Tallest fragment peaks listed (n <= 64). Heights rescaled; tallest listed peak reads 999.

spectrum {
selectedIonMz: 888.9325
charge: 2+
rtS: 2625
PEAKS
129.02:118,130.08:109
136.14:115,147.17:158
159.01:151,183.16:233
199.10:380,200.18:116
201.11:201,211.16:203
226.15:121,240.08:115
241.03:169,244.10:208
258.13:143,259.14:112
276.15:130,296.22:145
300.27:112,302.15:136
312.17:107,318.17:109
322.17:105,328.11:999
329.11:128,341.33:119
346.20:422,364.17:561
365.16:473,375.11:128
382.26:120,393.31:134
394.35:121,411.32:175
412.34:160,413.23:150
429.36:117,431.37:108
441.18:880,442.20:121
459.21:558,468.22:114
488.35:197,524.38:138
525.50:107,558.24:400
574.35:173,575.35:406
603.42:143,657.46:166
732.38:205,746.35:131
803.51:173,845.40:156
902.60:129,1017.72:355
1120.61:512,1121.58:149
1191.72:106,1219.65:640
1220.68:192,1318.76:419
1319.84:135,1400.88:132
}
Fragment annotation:
147.17: y_1
276.15: y_2
488.35: y_4
603.42: y_5
803.51: y_7
902.60: y_8
1017.72: y_9
1120.61: y_10
1219.65: y_11
1318.76: y_12
130.08: b_1
259.14: b_2
346.20: b_3
459.21: b_4
558.24: b_5
657.46: b_6
328.11: b_3-H2O
441.18: b_4-H2O
318.17: a_3
431.37: a_4
732.38: y_6 or a_7
442.20: b_4-H2O 13C
1121.58: y_10 13C
1220.68: y_11 13C
1319.84: y_12 13C
Suggested sequence: [Acetyl]-SESLVVCDVAEDLVEK
Confidence in the match: 99%
PTMs: acetylation on the N-terminus | Mass error: +0.3 ppm | Bond coverage: 13 of 15 | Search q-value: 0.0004 | Stretches of unproven order: A10-E11, L13-V14

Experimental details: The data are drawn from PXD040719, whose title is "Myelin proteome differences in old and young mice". Source species: Mus musculus. Sample details: strain: C57BL/6J; material: sciatic nerve myelin fraction (pooled nerves); extract: myelin isolated by sucrose gradient ultracentrifugation. Proteins were proteolysed with trypsin. Acquisition details: instrument Orbitrap Fusion Lumos, fragmentation HCD. Fragment tolerance: 0.5 m/z.